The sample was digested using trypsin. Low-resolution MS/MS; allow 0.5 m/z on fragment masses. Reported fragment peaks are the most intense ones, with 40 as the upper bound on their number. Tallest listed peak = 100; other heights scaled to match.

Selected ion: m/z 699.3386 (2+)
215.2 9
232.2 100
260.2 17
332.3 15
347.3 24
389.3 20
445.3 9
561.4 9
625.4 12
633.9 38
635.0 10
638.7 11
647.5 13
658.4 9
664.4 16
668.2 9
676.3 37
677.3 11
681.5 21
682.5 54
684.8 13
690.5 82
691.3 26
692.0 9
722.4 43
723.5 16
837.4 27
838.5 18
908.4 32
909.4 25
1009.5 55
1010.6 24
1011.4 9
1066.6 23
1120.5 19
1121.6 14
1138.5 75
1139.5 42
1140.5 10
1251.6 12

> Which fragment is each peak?
232.2 [a2]; 690.5 [p-H2O^2]; 1138.5 [y10]; 1009.5 [y9]; 722.4 [y6]; 1139.5 [y10 M+1]; 633.9 [y11^2]; 676.3 [b6]; 908.4 [y8]; 837.4 [y7]; 1010.6 [y9 M+1]; 1066.6 [b9]; 389.3 [b3]; 1120.5 [y10-H2O]; 838.5 [y7 M+1]; 260.2 [b2]; 723.5 [y6 M+1]; 332.3 [y3]; 1121.6 [y10-H2O M+1]; 1251.6 [b11]; 677.3 [b6 M+1]; 658.4 [b6-H2O]; 561.4 [b5]; 445.3 [y4]

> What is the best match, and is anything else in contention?
MKETADNYLGQK (near certain)

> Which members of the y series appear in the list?
y3, y4, y6, y7, y8, y9, y10 and y11.

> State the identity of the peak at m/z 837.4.
At m/z 837.4: y7, corresponding to the last 7 residues (DNYLGQK), charge 1+.